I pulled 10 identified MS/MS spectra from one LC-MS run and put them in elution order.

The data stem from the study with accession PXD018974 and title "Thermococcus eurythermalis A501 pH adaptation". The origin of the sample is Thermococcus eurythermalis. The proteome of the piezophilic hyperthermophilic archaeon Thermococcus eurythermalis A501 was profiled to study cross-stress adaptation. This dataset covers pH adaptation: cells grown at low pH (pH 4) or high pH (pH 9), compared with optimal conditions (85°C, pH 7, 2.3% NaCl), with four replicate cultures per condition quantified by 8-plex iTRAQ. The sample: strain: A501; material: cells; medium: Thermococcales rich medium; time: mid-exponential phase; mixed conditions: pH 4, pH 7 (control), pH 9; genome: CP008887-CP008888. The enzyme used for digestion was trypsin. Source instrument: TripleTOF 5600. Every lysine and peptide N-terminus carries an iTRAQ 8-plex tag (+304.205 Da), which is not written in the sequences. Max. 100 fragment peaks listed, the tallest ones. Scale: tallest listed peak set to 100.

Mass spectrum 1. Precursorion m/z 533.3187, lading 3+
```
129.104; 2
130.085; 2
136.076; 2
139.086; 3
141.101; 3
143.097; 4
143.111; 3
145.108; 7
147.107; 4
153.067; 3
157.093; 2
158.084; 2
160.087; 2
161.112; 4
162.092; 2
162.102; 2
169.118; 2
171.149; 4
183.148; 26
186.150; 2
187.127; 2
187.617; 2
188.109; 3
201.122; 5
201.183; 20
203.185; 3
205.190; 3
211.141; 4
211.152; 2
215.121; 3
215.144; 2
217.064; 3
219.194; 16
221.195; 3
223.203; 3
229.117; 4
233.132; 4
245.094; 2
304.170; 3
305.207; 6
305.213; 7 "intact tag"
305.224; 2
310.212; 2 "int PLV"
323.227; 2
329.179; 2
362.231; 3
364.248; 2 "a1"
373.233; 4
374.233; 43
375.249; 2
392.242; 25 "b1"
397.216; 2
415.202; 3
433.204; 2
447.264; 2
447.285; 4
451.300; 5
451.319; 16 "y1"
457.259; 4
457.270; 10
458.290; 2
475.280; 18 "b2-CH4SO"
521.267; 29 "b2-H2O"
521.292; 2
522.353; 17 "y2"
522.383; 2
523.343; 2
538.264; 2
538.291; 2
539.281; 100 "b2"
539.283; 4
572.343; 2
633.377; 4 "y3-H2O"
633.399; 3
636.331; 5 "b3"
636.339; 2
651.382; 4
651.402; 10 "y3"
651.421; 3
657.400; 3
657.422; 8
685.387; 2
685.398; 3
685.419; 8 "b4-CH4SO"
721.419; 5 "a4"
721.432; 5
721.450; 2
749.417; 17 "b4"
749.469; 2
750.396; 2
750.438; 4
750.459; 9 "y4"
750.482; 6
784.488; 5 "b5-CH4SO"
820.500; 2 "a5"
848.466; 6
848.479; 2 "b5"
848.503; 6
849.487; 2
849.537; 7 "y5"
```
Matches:
* SM(ox)PLVVEAK, high
Precursor mass error: -1.7 ppm
Explained intensity: 46%
Cleavages seen: 8 of 8
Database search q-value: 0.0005

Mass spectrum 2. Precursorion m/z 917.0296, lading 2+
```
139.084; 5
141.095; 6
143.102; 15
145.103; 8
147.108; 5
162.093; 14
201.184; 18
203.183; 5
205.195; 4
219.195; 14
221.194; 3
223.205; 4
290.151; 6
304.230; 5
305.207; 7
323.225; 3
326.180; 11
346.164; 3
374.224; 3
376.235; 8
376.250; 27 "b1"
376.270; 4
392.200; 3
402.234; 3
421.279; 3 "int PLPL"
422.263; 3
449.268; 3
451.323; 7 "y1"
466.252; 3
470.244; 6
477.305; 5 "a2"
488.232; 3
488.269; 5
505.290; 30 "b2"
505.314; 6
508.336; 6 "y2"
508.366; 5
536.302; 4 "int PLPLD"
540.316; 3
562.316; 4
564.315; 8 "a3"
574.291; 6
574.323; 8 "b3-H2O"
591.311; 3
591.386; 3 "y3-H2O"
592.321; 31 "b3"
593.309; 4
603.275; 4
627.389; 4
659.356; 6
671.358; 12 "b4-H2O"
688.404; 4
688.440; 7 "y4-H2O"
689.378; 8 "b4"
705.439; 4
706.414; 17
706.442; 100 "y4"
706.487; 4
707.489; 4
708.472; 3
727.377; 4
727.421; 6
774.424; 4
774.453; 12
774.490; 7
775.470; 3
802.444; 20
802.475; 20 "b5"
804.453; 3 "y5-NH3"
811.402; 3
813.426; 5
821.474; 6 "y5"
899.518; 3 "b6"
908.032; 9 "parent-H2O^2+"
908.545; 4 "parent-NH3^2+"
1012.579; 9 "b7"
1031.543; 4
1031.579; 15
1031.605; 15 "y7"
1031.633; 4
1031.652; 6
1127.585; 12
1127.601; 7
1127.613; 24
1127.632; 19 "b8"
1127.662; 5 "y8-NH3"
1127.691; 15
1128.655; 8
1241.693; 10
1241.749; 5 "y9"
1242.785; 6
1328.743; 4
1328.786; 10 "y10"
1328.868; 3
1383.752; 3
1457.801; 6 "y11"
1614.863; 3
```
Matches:
* AESPLPLDPTGK, high
Precursor mass error: -3.2 ppm
Explained intensity: 46%
Cleavages seen: 10 of 11
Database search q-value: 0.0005

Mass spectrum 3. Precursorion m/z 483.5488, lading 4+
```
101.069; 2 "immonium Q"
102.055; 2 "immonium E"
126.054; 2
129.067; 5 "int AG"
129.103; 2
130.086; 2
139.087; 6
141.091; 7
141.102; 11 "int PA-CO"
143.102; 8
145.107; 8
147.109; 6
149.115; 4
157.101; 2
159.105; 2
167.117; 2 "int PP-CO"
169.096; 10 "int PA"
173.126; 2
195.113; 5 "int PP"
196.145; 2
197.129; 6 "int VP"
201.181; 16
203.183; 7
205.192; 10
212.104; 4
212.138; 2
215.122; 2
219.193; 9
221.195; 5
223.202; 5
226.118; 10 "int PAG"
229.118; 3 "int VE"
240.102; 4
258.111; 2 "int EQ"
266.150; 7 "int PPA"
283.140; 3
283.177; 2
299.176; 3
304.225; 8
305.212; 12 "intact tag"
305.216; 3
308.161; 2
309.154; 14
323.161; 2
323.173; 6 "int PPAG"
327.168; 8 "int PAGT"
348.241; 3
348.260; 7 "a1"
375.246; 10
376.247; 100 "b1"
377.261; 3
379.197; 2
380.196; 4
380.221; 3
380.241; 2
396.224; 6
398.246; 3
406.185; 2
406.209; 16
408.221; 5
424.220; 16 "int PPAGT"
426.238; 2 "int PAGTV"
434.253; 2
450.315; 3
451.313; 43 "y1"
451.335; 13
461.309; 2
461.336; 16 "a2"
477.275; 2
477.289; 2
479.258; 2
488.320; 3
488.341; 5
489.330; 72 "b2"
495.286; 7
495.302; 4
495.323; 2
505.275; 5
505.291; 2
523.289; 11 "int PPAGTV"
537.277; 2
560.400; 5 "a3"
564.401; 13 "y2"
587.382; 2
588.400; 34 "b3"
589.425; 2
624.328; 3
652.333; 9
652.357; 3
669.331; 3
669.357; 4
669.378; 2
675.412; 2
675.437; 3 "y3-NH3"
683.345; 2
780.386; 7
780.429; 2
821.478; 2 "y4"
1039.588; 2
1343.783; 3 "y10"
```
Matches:
* AIVPPAGTVEQIK, high
Precursor mass error: -2.7 ppm
Explained intensity: 57%
Cleavages seen: 6 of 12
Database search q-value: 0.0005

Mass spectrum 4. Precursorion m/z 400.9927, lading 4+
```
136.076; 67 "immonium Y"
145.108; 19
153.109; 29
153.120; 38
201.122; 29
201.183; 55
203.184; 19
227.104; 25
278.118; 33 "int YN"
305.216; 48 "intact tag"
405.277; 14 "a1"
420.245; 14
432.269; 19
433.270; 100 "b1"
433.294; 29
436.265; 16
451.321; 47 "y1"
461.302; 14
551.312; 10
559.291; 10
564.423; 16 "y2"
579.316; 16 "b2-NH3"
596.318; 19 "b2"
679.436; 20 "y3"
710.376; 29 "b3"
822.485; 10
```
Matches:
* QYNIVDLK, high
Precursor mass error: -1.8 ppm
Explained intensity: 55%
Cleavages seen: 6 of 7
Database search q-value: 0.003

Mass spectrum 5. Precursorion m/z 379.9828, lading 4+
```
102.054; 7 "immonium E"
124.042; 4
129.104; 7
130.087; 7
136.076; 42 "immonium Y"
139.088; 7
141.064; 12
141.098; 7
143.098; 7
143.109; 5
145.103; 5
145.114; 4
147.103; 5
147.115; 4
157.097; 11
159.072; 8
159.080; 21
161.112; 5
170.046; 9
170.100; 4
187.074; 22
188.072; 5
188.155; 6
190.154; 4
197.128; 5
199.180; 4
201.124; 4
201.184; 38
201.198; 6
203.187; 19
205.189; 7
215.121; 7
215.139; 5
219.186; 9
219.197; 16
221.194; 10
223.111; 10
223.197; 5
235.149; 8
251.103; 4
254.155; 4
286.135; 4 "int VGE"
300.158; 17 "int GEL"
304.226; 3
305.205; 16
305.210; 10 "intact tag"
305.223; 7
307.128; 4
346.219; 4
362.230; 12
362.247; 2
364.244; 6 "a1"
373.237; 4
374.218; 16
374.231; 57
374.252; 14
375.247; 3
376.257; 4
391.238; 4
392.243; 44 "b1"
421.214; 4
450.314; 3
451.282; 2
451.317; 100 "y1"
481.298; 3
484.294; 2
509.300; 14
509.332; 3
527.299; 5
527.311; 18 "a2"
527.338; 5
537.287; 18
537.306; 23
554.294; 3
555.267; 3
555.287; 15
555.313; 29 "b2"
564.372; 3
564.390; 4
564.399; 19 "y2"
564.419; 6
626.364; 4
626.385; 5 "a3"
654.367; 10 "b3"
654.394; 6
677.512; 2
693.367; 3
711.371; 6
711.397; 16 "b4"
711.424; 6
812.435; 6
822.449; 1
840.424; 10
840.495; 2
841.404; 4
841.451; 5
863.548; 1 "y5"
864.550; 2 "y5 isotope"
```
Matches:
* SYVGELLK, high
Precursor mass error: -6.7 ppm
Explained intensity: 34%
Cleavages seen: 6 of 7
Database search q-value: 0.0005

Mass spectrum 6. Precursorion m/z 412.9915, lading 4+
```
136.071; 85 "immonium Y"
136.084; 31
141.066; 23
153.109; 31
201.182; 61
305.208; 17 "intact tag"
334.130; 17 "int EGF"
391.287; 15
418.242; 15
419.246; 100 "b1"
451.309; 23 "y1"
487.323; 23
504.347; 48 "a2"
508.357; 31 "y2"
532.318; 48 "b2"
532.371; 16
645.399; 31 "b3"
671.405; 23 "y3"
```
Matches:
* NLLEGFYGK, high
Precursor mass error: -4.6 ppm
Explained intensity: 66%
Cleavages seen: 6 of 8
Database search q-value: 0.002

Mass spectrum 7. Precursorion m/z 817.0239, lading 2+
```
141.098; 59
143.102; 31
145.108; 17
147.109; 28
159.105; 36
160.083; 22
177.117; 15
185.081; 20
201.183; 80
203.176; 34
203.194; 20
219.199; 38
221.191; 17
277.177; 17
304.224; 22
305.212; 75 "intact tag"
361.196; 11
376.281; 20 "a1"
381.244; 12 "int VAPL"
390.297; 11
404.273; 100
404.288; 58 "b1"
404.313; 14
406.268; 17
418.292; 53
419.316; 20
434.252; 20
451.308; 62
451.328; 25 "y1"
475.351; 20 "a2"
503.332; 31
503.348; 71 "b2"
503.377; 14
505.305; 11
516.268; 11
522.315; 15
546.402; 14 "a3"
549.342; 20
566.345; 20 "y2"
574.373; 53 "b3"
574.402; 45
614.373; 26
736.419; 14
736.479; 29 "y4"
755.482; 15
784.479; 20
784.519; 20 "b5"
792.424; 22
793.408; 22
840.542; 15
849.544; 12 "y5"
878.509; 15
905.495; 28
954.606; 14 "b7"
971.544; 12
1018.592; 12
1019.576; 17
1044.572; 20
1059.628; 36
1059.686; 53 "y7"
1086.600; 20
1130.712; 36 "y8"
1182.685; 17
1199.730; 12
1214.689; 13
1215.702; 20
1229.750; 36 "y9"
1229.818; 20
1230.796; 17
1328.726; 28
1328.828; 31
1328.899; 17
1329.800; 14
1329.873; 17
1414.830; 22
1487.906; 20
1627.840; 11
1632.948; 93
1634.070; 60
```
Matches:
* VVAPLIGLDK, high
Precursor mass error: -6.3 ppm
Explained intensity: 26%
Cleavages seen: 8 of 9
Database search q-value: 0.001

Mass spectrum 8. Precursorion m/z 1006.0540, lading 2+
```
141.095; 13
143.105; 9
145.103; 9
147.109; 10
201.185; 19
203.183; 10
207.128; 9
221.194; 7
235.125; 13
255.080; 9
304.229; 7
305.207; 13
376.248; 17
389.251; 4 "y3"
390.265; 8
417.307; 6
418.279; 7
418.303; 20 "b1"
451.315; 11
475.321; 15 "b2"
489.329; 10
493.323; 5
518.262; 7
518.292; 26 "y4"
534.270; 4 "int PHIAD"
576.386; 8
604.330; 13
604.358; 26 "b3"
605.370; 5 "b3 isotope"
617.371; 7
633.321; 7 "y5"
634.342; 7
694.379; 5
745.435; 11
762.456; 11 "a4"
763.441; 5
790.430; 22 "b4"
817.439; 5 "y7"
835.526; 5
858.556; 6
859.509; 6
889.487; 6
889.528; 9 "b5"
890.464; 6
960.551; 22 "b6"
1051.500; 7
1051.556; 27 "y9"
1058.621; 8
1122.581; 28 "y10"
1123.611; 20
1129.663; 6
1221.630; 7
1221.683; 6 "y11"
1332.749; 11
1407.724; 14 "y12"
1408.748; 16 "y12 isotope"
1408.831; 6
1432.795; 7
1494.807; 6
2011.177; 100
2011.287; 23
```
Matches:
* LGEWVAPHIADETLR, fairly high
Precursor mass error: +4.6 ppm
Explained intensity: 36%
Cleavages seen: 10 of 14
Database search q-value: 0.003

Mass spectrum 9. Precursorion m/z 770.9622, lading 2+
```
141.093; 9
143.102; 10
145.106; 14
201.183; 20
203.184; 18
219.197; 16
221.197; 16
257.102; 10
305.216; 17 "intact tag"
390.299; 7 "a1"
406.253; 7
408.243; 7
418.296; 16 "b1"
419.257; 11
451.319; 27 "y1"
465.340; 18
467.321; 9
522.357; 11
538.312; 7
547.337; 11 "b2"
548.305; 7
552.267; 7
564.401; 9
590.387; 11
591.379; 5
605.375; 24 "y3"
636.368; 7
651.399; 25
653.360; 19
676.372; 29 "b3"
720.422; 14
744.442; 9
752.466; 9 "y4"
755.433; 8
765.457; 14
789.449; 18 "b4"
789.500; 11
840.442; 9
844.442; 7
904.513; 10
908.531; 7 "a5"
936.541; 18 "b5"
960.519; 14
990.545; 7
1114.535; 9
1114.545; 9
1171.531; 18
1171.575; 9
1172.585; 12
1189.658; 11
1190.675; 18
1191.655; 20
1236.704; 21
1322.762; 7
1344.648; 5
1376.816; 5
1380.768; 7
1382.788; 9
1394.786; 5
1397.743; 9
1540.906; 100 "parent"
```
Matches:
* LEELFPGK, high
Precursor mass error: -1.5 ppm
Explained intensity: 34%
Cleavages seen: 6 of 7
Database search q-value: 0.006

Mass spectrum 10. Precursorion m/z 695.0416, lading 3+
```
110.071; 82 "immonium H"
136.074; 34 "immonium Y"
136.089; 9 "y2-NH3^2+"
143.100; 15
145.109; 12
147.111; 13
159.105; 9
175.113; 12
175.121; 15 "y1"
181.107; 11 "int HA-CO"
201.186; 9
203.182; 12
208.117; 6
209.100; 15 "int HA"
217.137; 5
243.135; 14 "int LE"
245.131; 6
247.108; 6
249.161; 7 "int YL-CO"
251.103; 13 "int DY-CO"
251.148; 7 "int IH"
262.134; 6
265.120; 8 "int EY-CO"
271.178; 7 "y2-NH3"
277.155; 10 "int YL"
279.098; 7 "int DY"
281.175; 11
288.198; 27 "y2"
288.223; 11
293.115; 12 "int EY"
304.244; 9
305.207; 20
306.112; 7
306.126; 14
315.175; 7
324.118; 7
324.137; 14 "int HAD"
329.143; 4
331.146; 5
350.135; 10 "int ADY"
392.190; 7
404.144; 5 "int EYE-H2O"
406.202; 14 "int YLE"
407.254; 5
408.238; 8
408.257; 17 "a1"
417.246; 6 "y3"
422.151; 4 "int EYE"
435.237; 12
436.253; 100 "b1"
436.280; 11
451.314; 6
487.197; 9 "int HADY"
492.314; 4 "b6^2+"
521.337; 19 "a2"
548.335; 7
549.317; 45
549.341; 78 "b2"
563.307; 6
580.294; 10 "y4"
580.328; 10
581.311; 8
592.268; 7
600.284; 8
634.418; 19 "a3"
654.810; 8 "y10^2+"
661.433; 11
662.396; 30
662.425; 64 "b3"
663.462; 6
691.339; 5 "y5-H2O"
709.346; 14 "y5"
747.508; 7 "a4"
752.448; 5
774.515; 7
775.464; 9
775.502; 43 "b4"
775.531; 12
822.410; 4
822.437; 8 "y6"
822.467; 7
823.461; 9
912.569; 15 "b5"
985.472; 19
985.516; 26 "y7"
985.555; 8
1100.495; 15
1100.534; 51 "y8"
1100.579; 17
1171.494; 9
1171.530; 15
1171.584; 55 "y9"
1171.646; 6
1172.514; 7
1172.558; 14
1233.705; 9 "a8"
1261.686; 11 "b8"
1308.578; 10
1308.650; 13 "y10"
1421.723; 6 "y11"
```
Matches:
* MLLIHADYLEYEIR, high
Precursor mass error: -4.6 ppm
Explained intensity: 62%
Cleavages seen: 13 of 13
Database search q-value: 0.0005